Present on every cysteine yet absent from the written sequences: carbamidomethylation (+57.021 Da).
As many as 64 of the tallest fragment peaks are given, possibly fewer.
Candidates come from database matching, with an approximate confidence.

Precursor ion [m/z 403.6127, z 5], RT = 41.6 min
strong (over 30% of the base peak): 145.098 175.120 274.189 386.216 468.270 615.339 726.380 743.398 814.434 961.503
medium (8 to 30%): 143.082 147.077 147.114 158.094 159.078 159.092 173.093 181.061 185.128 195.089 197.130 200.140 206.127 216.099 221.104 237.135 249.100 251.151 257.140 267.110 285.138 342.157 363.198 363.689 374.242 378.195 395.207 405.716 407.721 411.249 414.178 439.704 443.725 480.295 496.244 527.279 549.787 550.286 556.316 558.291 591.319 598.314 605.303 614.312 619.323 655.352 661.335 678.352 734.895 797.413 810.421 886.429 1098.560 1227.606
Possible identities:
1) TAASSQLKEHFAQFGHVR, very high
Modified residues: none | Calculated mass: 2013.0181 Da | Error: +4.5 ppm | Share of listed intensity explained: 72% | Bond coverage: 13 of 17 | Source protein: SRA stem-loop-interacting RNA-binding protein, mitochondrial (SLIRP, Q9GZT3) | Location: 29-46 | Neutral mass: 2013.027 Da
Ions assigned:
internal AA: 143.08
a2: 145.10
y1-NH3: 158.09
internal AS: 159.08
b2: 173.09
y1: 175.12
internal GH: 195.09
y3++: 206.13
internal SQ: 216.10
internal HV: 237.14
internal EH-H2O: 249.10
internal HF-CO: 257.14
internal EH: 267.11
y2: 274.19
internal HF: 285.14
internal FGH: 342.16
y6-NH3++: 363.69
internal KEH: 395.21
y7++: 407.72
y3: 411.25
internal EHF: 414.18
y4: 468.27
y9++: 549.79
y9++ isotope: 550.29
y5-NH3: 598.31
y10-H2O++: 605.30
y10++: 614.31
y5: 615.34
y11++: 678.35
y12++: 734.90
y6: 743.40
y7-NH3: 797.41
y7: 814.43
y8: 961.50
y9: 1098.56
y10: 1227.61

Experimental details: Organism of origin: Homo sapiens. Recorded for this sample: material: cultured colon cancer cells; method: Q Exactive LC-MS/MS. Dissociation method: HCD.